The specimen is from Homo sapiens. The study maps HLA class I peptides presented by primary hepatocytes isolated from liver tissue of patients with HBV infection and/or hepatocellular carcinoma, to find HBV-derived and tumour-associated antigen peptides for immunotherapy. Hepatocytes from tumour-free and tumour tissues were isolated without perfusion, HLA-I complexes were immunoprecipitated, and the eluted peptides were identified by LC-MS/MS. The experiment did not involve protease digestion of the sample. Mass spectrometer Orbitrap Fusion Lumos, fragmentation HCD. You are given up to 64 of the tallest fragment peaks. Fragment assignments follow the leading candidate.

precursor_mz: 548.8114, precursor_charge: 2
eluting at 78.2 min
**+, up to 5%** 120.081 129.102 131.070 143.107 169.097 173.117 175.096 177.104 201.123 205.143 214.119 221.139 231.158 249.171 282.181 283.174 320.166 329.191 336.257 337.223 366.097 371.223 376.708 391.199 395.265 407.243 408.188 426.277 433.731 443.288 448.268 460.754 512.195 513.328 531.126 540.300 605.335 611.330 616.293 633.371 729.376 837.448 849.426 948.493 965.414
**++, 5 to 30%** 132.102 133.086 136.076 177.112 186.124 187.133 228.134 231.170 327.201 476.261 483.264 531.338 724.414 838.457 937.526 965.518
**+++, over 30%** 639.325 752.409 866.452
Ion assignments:
132.102 → y1 +L
231.170 → y2 +V
329.191 → b3 +RAT
476.261 → b4 +F
639.325 → b5 +Y
320.166 → b5(2+)
752.409 → b6 +L
376.708 → b6(2+)
866.452 → b7 +N
433.731 → b7(2+)
965.518 → b8 +V
483.264 → b8(2+)
327.201 → y3-H2O
849.426 → b7-NH3
948.493 → b8-NH3
448.268 → a4
611.330 → a5
724.414 → a6
838.457 → a7
937.526 → a8
540.300 → prec-NH3(2+)
186.124 → internal NV-CO
214.119 → internal NV
228.134 → internal LN
391.199 → internal YLN
120.081 → imm F
136.076 → imm Y
Candidate peptides:
* RATFYLNVL, 0.99
Modified residues: none; Elemental formula: C52H81N13O13; Intensity explained: 72%; Order not fixed by the main ion series: R1-T3